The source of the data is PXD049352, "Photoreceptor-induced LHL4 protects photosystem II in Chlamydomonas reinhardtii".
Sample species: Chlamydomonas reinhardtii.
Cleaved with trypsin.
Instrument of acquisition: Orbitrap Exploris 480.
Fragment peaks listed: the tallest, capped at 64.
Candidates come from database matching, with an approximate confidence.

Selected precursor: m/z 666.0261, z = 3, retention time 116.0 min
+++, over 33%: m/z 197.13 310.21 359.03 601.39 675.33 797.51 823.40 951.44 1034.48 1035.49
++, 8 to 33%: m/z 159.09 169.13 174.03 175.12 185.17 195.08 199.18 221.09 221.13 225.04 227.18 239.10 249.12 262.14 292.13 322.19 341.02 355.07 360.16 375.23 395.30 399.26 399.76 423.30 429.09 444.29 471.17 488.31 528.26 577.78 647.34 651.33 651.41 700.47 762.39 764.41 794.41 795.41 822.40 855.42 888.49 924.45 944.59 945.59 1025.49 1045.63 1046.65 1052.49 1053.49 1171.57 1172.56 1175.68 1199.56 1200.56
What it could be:
1) (+26)-RM(ox)PTFFETFPVLLLDK | 70%
What each peak is: 797.51 y7, 675.33 b5, 310.21 int PVL, 951.44 b7, 601.39 y5, 1034.48 b8-H2O, 822.40 b6, 262.14 y2, 375.23 y3, 423.30 int PVLL, 399.26 y7(2+), 1052.49 b8, 488.31 y4, 700.47 y6, 647.34 a5, 528.26 b4, 651.41 int PVLLLD, 1200.56 b9 M+1, 794.41 a6, 1045.63 y9, 1199.56 b9, 944.59 y8, 1171.57 a9